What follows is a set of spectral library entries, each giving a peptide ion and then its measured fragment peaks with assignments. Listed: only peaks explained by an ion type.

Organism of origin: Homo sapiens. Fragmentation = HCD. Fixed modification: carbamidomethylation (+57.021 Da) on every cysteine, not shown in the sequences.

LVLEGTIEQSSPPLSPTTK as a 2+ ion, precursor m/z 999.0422
147.112	85	y_1
185.165	250	a_2
213.159	438	b_2
243.133	152	int. LE
248.161	115	y_2
300.155	78	int. LEG
326.242	121	b_3
395.227	140	int. SPPL
401.203	79	int. LEGT
446.260	423	y_4
496.278	74	int. PLSPT
533.292	253	y_5
595.345	168	b_6-18
613.353	77	b_6
743.429	121	y_7
822.470	72	y_8-18
840.482	999	y_8
927.516	201	y_9
1014.541	211	y_10
1125.574	67	y_11-17
1142.595	121	y_11
1271.641	260	y_12
1384.738	82	y_13
1542.786	107	y_15
Estimated probability: 99%

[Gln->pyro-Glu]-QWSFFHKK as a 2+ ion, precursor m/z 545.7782
110.071	482	Imm-H
120.081	999	Imm-F
129.102	645	y_1-18
130.086	173	y_1-17
147.113	282	y_1
266.161	280	int. HK
270.124	892	a_2
275.208	501	y_2
285.135	276	int. FH
298.119	403	b_2
353.704	104	y_5^2
385.151	120	b_3
397.219	274	y_6^2
412.267	556	y_3
514.212	148	b_4-18
536.773	452	parent-18^2
559.334	782	y_4
706.406	417	y_5
793.438	250	y_6
944.441	153	b_7
Estimated probability: 99%